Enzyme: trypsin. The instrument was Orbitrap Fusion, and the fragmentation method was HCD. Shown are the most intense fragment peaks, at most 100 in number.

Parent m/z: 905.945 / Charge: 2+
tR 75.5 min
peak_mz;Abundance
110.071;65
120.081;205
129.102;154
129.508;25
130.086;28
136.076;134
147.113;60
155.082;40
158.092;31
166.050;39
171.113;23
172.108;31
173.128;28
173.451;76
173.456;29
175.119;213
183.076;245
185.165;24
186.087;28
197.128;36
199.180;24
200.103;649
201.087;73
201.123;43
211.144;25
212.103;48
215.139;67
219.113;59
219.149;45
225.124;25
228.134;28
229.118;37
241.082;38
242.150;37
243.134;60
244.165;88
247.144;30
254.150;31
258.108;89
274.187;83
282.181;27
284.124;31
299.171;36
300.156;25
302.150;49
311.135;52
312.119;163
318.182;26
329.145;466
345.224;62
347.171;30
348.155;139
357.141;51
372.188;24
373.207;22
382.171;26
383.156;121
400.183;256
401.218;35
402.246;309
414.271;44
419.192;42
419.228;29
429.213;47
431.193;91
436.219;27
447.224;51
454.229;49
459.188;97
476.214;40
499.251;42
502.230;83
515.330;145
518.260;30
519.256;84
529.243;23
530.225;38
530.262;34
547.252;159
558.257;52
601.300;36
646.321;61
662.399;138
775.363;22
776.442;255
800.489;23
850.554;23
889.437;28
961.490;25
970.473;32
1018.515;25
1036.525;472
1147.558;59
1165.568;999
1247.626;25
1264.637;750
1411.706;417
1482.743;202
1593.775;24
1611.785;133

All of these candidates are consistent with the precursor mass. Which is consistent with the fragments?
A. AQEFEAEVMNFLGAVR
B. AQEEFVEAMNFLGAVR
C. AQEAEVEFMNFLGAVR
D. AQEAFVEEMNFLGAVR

(D)

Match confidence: 0.99
Identified fragments: [(120.08, "Imm-F"), (158.09, "y1-NH3"), (171.11, "int(LG)"), (172.11, "a2"), (175.12, "y1"), (183.08, "b2-NH3"), (200.10, "b2"), (201.09, "int(EA)"), (201.12, "int(VE-CO)"), (219.11, "int(AF)"), (219.15, "int(FV-CO)"), (228.13, "int(GAV)"), (229.12, "int(VE)"), (242.15, "int(LGA)"), (247.14, "int(FV)"), (258.11, "int(QE)"), (274.19, "y2"), (311.14, "b3-H2O"), (312.12, "b3-NH3"), (318.18, "int(AFV)"), (329.15, "b3"), (345.22, "y3"), (348.16, "int(EAF)"), (372.19, "a4"), (382.17, "b4-H2O"), (383.16, "b4-NH3"), (400.18, "b4"), (402.25, "y4"), (447.22, "int(EAFV)"), (476.21, "int(QEAF)"), (515.33, "y5"), (519.26, "a5"), (529.24, "b5-H2O"), (530.23, "b5-NH3"), (547.25, "b5"), (646.32, "b6"), (662.40, "y6"), (775.36, "b7"), (776.44, "y7"), (1018.52, "y9-H2O"), (1036.53, "y9"), (1147.56, "y10-H2O"), (1165.57, "y10"), (1264.64, "y11"), (1411.71, "y12"), (1482.74, "y13"), (1593.78, "y14-H2O"), (1611.79, "y14")]